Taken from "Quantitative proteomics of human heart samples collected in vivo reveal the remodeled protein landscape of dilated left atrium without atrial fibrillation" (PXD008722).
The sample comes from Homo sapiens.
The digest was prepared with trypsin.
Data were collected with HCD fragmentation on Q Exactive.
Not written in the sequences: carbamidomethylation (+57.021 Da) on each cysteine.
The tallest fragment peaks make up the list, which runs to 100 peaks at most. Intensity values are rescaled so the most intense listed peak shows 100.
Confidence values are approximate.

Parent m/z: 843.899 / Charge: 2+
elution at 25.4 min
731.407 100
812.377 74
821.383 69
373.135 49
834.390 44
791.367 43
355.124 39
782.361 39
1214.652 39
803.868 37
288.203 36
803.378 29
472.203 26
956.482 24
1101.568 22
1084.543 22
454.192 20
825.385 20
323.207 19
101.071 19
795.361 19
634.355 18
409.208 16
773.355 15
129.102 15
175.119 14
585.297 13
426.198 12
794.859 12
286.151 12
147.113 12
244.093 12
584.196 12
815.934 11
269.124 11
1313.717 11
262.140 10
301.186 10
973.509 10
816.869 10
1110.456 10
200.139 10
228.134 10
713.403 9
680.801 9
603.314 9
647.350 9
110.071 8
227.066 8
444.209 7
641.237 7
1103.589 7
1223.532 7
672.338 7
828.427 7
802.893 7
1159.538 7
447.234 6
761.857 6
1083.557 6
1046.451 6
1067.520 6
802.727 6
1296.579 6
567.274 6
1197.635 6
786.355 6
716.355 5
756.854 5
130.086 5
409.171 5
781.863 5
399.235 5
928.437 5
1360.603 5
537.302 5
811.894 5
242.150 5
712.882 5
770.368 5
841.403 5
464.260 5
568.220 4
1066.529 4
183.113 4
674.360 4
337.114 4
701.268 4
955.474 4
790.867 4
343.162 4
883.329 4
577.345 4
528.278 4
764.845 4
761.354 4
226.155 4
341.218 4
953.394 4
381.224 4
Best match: QVVHLNLAEDCM[Oxidation]NK - 90%
Modified residues: oxidation on M12
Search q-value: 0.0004
Taxon: Homo sapiens
Observed mass: 1685.783 Da
Residues whose order the peaks leave open: Q1-V2, N6-L7, A8-D10, C11-N13
Peaks accounted for:
1101.568	b10-H2O
101.071	a1
129.102	y1-H2O
147.113	y1
1110.456	y9
200.139	a2
228.134	b2
680.801	y11^2
110.071	immonium H
1223.532	y10
1159.538	y10-CH4SO
447.234	b4-NH3
1046.451	y9-CH4SO
130.086	y1-NH3
1360.603	y11
811.894	prec-CH4SO^2
464.260	b4
568.220	y4
674.360	b6-NH3
883.329	y7
577.345	b5
Likely co-fragmented peptide: EDQVLQQNPPKFDK/2 at m/z 843.43, with y2 262.140, b3 373.135, y3 409.208, b4 472.203, y4 537.302, y5 634.355, y6 731.407, b7 841.403, y8 973.509, y10 1214.652, y11 1313.717